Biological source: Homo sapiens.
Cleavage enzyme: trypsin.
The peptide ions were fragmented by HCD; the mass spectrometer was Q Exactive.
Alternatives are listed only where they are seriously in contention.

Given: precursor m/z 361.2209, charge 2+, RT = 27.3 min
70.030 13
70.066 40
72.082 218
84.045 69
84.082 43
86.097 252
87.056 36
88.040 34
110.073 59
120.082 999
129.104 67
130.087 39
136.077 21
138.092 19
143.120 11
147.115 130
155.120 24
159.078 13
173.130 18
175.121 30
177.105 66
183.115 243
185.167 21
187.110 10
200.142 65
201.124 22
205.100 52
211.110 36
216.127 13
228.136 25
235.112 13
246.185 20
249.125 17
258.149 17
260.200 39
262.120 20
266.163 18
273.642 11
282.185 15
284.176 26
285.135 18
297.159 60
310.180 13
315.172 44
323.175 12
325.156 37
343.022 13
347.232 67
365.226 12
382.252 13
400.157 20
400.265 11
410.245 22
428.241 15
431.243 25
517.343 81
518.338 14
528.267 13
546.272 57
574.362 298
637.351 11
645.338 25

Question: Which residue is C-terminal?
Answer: K (lysine).

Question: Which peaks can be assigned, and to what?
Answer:
mz,ion
147.115,y1 +K
260.200,y2 +I
347.232,y3 +S
517.343,y5 +GL
574.362,y6 +G
205.100,b2 +FG
262.120,b3 +G
129.104,y1-18
130.087,y1-17
177.105,a2
173.130,LS-28 internal
183.115,LS-18 internal
201.124,LS internal
228.136,GGL internal
258.149,GLS internal
315.172,GGLS internal
84.082,immonium K-17
86.097,immonium L/I
120.082,immonium F

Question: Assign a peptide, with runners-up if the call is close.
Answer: FGGLSIK - high

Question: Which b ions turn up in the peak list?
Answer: b2 and b3.

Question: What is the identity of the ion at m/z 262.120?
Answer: Peak at m/z 262.120, assigned b3: the first 3 residues (FGG), charge 1+.

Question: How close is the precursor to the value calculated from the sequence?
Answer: From the calculated m/z, 361.2158, an error of +14.1 ppm follows.